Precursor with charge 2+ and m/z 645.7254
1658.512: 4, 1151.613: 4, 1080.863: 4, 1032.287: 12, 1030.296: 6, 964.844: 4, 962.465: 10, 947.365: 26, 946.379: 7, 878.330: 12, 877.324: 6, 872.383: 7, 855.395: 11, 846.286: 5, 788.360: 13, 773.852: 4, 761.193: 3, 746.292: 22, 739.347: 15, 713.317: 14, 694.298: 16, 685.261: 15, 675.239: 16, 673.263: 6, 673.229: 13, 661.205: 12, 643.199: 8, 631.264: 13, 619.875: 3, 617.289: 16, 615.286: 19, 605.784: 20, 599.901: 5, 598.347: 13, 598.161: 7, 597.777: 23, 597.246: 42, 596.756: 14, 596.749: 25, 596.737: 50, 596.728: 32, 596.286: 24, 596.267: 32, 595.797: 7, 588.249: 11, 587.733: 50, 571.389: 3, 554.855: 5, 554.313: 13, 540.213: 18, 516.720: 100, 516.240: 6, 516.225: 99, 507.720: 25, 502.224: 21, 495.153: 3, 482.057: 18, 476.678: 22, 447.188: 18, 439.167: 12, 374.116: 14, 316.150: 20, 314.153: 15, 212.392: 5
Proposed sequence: KDEEEDMS[Phospho]LD
Assignment confidence: 0.90
PTMs: phosphorylation on S8
Mass error: -0.6 ppm
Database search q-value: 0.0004
Source protein: Proteasomal ubiquitin receptor ADRM1 (ADRM1, Q16186)
Residues: 398-407
Organism: Homo sapiens
Precursor neutral mass: 1289.436 Da
Order taken from the database: K1-E4, S8-D10
Peaks accounted for: y(3)-H3PO4 316.150, b(7) 2+ 439.167, y(4)-H3PO4 447.188, b(4) 502.224, parent-H3PO4 2+ 596.737, b(5) 631.264, b(6) 746.292, b(7) 877.324

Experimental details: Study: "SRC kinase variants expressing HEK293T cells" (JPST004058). The sample was obtained from Homo sapiens. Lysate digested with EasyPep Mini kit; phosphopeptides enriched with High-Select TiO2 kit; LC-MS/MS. Enzymatic digestion was performed using trypsin.